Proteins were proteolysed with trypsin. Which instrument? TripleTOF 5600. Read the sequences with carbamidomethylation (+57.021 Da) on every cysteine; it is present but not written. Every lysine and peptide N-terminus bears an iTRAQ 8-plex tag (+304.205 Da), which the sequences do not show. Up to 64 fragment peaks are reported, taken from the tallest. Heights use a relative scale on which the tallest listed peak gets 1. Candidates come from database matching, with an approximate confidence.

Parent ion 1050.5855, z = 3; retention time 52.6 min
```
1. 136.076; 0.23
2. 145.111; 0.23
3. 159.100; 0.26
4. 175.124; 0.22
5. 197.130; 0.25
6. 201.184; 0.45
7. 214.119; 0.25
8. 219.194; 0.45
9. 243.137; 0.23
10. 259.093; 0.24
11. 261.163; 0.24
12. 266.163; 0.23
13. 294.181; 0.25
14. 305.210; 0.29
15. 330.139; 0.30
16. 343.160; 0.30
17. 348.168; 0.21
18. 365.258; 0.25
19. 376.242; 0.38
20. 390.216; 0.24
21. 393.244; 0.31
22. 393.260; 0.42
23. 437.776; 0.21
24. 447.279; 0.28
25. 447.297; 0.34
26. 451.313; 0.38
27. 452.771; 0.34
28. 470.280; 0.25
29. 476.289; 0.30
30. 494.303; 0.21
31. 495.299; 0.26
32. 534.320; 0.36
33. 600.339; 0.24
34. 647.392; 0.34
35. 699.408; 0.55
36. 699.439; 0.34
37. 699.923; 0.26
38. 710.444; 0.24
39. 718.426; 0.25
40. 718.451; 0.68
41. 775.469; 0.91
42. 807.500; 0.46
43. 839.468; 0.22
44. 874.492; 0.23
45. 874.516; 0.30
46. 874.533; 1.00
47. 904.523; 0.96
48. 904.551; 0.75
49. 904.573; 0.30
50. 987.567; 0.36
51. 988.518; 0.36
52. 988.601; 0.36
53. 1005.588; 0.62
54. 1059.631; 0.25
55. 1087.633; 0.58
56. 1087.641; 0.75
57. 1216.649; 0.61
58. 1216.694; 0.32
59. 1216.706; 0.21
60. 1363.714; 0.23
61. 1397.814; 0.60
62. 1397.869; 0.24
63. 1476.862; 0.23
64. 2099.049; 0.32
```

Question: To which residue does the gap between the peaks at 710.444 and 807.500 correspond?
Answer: Gap of 97.056 observed, consistent with residue mass 97.053 for proline (P).

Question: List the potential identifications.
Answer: AASLAGVNVEFLEFPPVVTPPGTTK
ID confidence: 0.99

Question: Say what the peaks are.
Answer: b7+ = 874.533; b6+ = 775.469; y6+ = 904.551; b9+ = 1087.641; b5+ = 718.451; y7+ = 1005.588; y11+ = 1397.814; y8-NH3+ = 1087.633; y11++ = 699.408; y5+ = 807.500; b1+ = 376.242; y1+ = 451.313; y7-H2O+ = 987.567; b8+ = 988.601; b3+ = 534.320; b4+ = 647.392; y6++ = 452.771; b10+ = 1216.694; internal PPVV = 393.244; internal NVE = 343.160; cleaved tag = 305.210; b2+ = 447.279; internal PV = 197.130; internal VN = 214.119; internal PPV = 294.181; internal FL = 261.163; y4+ = 710.444; b12+ = 1476.862; b11+ = 1363.714; internal LE = 243.137; y7-H2O++ = 494.303

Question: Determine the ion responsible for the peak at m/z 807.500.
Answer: That's y5+ at m/z 807.500, in other words the last 5 residues (PGTTK), charge 1+.

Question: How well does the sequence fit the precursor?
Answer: The expected m/z is 1050.5951, making the error -9.1 ppm.

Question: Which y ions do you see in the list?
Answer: y1, y4, y5, y6, y7 and y11.